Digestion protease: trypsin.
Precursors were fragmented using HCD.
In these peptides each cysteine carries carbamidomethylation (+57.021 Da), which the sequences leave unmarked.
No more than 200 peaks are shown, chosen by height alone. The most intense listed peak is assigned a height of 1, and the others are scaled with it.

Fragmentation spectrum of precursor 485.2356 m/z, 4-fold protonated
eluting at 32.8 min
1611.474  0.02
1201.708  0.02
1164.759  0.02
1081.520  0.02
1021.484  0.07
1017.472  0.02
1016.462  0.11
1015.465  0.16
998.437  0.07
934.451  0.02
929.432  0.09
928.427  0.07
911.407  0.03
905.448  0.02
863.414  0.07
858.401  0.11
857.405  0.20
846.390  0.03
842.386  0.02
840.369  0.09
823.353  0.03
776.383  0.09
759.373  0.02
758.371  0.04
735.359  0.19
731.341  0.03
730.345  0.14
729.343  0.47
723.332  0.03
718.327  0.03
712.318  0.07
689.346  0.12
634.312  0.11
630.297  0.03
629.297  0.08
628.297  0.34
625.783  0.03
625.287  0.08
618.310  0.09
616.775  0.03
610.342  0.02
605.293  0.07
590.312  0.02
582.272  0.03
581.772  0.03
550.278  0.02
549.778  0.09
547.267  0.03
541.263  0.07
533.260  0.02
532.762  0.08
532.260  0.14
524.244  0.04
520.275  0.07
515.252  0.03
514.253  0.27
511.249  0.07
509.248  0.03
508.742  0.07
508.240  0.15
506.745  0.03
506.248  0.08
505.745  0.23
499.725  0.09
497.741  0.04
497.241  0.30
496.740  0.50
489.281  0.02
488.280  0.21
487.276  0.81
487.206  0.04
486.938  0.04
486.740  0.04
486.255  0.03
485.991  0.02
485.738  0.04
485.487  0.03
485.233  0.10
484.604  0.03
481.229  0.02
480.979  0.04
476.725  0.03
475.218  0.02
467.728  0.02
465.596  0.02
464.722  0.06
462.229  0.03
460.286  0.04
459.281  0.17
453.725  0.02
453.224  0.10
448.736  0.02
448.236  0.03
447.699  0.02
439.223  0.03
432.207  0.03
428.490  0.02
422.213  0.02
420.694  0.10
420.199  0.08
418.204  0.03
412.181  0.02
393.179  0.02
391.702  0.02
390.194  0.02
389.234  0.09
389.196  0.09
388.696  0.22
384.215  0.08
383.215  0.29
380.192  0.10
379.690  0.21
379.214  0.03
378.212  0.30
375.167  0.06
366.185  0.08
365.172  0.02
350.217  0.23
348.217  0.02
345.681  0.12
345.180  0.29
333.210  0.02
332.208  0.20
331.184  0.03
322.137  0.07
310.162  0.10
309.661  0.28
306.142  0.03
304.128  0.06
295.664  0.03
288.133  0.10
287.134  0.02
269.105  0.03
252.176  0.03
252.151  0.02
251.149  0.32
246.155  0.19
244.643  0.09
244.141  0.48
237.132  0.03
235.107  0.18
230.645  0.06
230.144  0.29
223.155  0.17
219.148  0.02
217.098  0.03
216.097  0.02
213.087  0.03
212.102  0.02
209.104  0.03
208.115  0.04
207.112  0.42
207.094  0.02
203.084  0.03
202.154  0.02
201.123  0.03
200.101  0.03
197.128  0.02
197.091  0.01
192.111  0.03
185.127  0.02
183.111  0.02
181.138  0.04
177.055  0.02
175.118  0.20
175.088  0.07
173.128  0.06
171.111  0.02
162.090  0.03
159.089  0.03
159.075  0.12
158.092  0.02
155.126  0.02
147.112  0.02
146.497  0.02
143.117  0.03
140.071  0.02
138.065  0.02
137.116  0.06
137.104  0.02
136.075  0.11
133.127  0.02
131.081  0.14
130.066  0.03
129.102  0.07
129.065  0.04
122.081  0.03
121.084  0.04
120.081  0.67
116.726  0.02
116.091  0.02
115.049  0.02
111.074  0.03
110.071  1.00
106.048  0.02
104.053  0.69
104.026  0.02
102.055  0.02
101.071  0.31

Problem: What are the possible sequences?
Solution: HLVHMASFSAQTNMHAR
Estimated confidence: high

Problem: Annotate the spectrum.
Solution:
* 175.118 = y1+
* 246.155 = y2+
* 383.215 = y3+
* 192.111 = y3++
* 514.253 = y4+
* 628.297 = y5+
* 729.343 = y6+
* 365.172 = y6++
* 857.405 = y7+
* 464.722 = y8++
* 1015.465 = y9+
* 508.240 = y9++
* 581.772 = y10++
* 625.287 = y11++
* 251.149 = b2+
* 350.217 = b3+
* 487.276 = b4+
* 244.141 = b4++
* 618.310 = b5+
* 309.661 = b5++
* 689.346 = b6+
* 345.180 = b6++
* 776.383 = b7+
* 388.696 = b7++
* 462.229 = b8++
* 505.745 = b9++
* 1081.520 = b10+
* 541.263 = b10++
* 605.293 = b11++
* 158.092 = y1-NH3+
* 366.185 = y3-NH3+
* 712.318 = y6-NH3+
* 840.369 = y7-NH3+
* 420.199 = y7-H2O++
* 420.694 = y7-NH3++
* 911.407 = y8-NH3+
* 998.437 = y9-NH3+
* 499.725 = y9-NH3++
* 616.775 = y11-NH3++
* 332.208 = b3-H2O+
* 758.371 = b7-H2O+
* 379.690 = b7-H2O++
* 905.448 = b8-H2O+
* 453.224 = b8-H2O++
* 496.740 = b9-H2O++
* 532.260 = b10-H2O++
* 223.155 = a2+
* 459.281 = a4+
* 480.979 = precursor-NH3++++
* 485.233 = precursor++++
* 131.081 = int AS-CO
* 159.075 = int AS
* 175.088 = int MA-CO
* 200.101 = int AQ
* 203.084 = int MA
* 207.112 = int SF-CO
* 209.104 = int HA
* 216.097 = int TN
* 217.098 = int SF-H2O
* 235.107 = int SF
* 237.132 = int VH
* 269.105 = int HM
* 287.134 = int SAQ
* 288.133 = int ASF-H2O
* 304.128 = int SFS-H2O
* 306.142 = int ASF
* 322.137 = int SFS
* 101.071 = Q immonium
* 104.053 = M immonium
* 110.071 = H immonium
* 120.081 = F immonium
* 111.074 = H immonium isotope
* 121.084 = F immonium isotope
* 208.115 = int SF-CO isotope
* 244.643 = b4++ isotope
* 252.151 = b2+ isotope
* 310.162 = b5++ isotope
* 333.210 = b3-H2O+ isotope
* 345.681 = b6++ isotope
* 380.192 = b7-H2O++ isotope
* 389.196 = b7++ isotope
* 453.725 = b8-H2O++ isotope
* 460.286 = a4+ isotope
* 481.229 = precursor-NH3++++ isotope
* 485.487 = precursor++++ isotope
* 485.738 = precursor++++ 2nd isotope
* 485.991 = precursor++++ 3rd isotope
* 488.280 = b4+ isotope
* 489.281 = b4+ 2nd isotope
* 497.241 = b9-H2O++ isotope
* 497.741 = b9-H2O++ 2nd isotope
* 506.248 = b9++ isotope
* 506.745 = b9++ 2nd isotope
* 508.742 = y9++ isotope
* 509.248 = y9++ 2nd isotope
* 515.252 = y4+ isotope
* 532.762 = b10-H2O++ isotope
* 533.260 = b10-H2O++ 2nd isotope
* 582.272 = y10++ isotope
* 625.783 = y11++ isotope
* 629.297 = y5+ isotope
* 630.297 = y5+ 2nd isotope
* 730.345 = y6+ isotope
* 759.373 = b7-H2O+ isotope
* 858.401 = y7+ isotope
* 1016.462 = y9+ isotope
* 1017.472 = y9+ 2nd isotope

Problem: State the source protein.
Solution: Rho GTPase-activating protein 30 (ARHGAP30, Q7Z6I6), residues 151 to 167.

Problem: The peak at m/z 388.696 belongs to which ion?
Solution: The identity of the m/z 388.696 peak is b7++: the first 7 residues (HLVHMAS), charge 2+.